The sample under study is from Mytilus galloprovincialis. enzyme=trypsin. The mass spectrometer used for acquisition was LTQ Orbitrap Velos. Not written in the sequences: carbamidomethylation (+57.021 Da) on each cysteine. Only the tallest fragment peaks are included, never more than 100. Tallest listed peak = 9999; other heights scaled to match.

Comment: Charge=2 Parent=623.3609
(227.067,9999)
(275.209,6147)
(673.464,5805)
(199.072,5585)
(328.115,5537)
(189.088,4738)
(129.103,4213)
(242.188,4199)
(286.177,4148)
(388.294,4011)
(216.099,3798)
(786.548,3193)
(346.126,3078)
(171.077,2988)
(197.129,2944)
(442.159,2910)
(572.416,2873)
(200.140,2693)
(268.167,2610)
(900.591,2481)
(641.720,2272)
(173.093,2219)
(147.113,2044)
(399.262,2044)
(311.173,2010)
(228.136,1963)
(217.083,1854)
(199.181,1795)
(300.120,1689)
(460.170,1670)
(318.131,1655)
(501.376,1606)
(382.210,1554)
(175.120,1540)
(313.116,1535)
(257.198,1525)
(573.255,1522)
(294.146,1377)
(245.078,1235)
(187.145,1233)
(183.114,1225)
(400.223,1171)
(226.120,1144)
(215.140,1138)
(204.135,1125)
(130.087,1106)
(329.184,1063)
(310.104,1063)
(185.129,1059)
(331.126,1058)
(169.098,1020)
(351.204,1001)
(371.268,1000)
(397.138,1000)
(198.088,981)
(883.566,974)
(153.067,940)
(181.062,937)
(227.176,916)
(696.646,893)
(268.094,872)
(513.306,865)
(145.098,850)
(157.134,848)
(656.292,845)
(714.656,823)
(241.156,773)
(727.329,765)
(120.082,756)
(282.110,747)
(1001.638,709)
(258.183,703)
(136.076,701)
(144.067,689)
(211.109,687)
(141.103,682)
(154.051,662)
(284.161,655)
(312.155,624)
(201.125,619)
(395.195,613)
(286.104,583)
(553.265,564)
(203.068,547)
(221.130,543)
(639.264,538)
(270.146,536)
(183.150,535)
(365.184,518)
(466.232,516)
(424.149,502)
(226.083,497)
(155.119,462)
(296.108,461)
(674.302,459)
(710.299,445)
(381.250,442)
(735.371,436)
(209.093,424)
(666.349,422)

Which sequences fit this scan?
  [Acetyl]-SDTNLTAILKK (confident)

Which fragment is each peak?
147.11 y1, 275.21 y2, 388.29 y3, 501.38 y4, 572.42 y5, 673.46 y6, 786.55 y7, 900.59 y8, 1001.64 y9, 245.08 b2, 346.13 b3, 460.17 b4, 573.26 b5, 674.30 b6, 129.10 y1-18, 130.09 y1-17, 257.20 y2-18, 258.18 y2-17, 371.27 y3-17, 883.57 y8-17, 227.07 b2-18, 328.12 b3-18, 442.16 b4-18, 656.29 b6-18, 727.33 b7-18, 217.08 a2, 318.13 a3, 268.17 int(LTA-18), 286.18 int(LTA), 311.17 int(TNL-18), 313.12 int(DTN-18), 329.18 int(TNL), 331.13 int(DTN), 399.26 int(LTAI), 400.22 int(NLTA)

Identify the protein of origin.
Sorbitol dehydrogenase (MGAL_10B043814, A0A8B6C0Z1), residues 2 to 12.

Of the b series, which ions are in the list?
b2, b3, b4, b5 and b6.